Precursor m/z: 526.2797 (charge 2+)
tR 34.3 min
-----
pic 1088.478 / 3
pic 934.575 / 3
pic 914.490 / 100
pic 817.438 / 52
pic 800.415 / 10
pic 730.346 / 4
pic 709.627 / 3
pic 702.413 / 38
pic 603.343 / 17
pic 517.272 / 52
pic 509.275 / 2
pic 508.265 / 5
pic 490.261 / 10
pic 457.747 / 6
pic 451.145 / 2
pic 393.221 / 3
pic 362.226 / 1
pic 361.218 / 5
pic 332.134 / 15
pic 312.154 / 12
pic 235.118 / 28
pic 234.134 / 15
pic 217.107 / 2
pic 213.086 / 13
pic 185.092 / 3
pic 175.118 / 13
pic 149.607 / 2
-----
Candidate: HPDVLESVR (firm)
Modified residues: none; Calculated mass: 1050.5458 Da; Precursor mass error: -0.9 ppm; Intensity explained: 90%; Cleavages seen: 7 of 8; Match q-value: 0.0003; Protein: UBP1-associated protein 2C (UBA2C, Q9LKA4); Protein positions: 57-65; Species: Arabidopsis thaliana; Residues the ladder does not order: S7-V8
Marked peaks:
175.118 y1
185.092 internal PD-CO
213.086 internal PD
217.107 b2-H2O
235.118 b2
312.154 internal PDV
332.134 b3-H2O
361.218 y3
457.747 y8^2+
490.261 y4
517.272 precursor-H2O^2+
603.343 y5
702.413 y6
800.415 y7-NH3
817.438 y7
914.490 y8

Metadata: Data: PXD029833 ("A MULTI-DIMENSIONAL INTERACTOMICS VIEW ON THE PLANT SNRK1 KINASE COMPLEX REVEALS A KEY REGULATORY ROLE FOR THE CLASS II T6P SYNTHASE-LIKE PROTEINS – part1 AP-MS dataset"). Material from Arabidopsis thaliana was analysed. The proteins had been digested by trypsin.